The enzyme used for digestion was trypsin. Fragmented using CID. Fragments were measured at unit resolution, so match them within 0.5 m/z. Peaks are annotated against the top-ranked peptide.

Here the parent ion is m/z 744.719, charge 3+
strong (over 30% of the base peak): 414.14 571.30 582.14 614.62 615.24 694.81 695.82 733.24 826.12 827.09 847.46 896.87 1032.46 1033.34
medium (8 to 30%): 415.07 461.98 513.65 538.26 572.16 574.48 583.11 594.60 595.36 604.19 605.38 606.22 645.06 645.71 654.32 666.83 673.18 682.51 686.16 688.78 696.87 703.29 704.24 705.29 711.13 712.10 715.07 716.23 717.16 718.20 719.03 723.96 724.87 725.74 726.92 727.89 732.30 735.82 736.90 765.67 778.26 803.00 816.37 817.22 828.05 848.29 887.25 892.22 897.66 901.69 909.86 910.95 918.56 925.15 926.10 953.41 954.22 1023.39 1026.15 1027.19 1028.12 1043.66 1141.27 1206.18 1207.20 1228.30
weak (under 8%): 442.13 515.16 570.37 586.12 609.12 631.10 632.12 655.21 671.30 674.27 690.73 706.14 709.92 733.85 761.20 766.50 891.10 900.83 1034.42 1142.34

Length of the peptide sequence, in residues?
Its length is 21 residues.

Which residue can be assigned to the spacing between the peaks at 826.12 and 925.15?
The difference is 99.03, which corresponds to valine (V), residue mass 99.07.

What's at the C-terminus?
Lysine (K)

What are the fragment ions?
{"414.14": "y4", "582.14": "y6", "711.13": "y7", "826.12": "y8", "925.15": "y9", "513.65": "y10^2", "570.37": "y11^2", "671.30": "y13^2", "901.69": "y17^2", "631.10": "b6", "891.10": "b8", "654.32": "b12^2", "761.20": "b14^2", "909.86": "b17^2", "1043.66": "b20^2", "694.81": "b13-H2O^2", "900.83": "b17-H2O^2", "415.07": "y4+i", "583.11": "y6+i", "712.10": "y7+i", "827.09": "y8+i", "926.10": "y9+i"}

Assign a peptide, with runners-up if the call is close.
VDTNSNLFTTITVDEPAPGLK
Certainty: almost certain, 99%

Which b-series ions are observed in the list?
b6, b8, b12, b14, b17 and b20.

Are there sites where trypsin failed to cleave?
No, none.

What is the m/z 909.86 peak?
m/z 909.86 is due to b17^2, that is, the first 17 residues (VDTNSNLFTTITVDEPA), charge 2+.